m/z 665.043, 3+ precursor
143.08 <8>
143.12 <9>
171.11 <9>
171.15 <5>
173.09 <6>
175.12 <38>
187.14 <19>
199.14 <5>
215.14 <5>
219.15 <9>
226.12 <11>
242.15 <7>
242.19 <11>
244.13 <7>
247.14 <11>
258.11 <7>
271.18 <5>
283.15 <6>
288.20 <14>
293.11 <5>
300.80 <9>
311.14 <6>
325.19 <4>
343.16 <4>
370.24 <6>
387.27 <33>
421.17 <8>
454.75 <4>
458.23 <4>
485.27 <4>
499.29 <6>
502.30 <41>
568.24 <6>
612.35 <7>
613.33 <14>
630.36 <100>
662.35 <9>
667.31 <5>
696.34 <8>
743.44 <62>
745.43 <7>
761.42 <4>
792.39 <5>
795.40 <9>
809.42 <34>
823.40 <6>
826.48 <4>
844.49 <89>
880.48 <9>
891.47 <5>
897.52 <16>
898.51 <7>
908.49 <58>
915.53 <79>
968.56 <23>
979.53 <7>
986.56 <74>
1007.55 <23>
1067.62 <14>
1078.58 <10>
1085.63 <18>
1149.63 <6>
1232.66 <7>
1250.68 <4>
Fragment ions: 143.08 [int. AA], 143.12 [int. VA-CO], 171.11 [int. VA], 171.15 [int. VV-CO], 173.09 [int. AT], 175.12 [y1], 187.14 [int. TL-CO], 199.14 [int. VV], 215.14 [int. TL], 219.15 [int. FV-CO], 226.12 [int. AAT-H2O], 242.15 [int. LQ], 242.19 [b2], 244.13 [int. AAT], 247.14 [int. FV], 258.11 [int. QE], 271.18 [y2-NH3], 283.15 [int. YF-CO], 288.20 [y2], 293.11 [int. EY], 311.14 [int. YF], 343.16 [int. QDV], 370.24 [b3], 387.27 [y3], 421.17 [int. QEY], 454.75 [b7++], 485.27 [y4-NH3], 499.29 [b4], 502.30 [y4], 568.24 [int. QEYF], 612.35 [y5-H2O], 613.33 [y5-NH3], 630.36 [y5], 662.35 [b5], 743.44 [y6], 792.39 [b6-NH3], 809.42 [b6], 826.48 [y7-H2O], 844.49 [y7], 891.47 [b7-NH3], 897.52 [y8-H2O], 908.49 [b7], 915.53 [y8], 968.56 [y9-H2O], 986.56 [y9], 1007.55 [b8], 1067.62 [y10-H2O], 1078.58 [b9], 1085.63 [y10], 1149.63 [b10], 1232.66 [b11-H2O], 1250.68 [b11]
Interpretation: LKQEYFVVAATLQDVIR (confidence 0.99)
Mods: none; Molecular formula: C92H149N23O26; Bonds covered: 15 of 16; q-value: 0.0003; Organism: Rattus norvegicus; Precursor neutral mass: 1992.107 Da

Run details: The sample comes from Rattus norvegicus. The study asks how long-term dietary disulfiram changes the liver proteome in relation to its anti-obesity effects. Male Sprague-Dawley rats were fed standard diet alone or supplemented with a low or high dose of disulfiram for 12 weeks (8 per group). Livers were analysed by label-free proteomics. Sample details: strain: Sprague-Dawley; material: liver; treatment: none (standard diet alone); dose: 0 mg/kg body weight; medium: standard diet; time: 12 weeks. The peptides come from proteins digested with trypsin. Mass spectrometer: Q Exactive. Fragmentation method: HCD.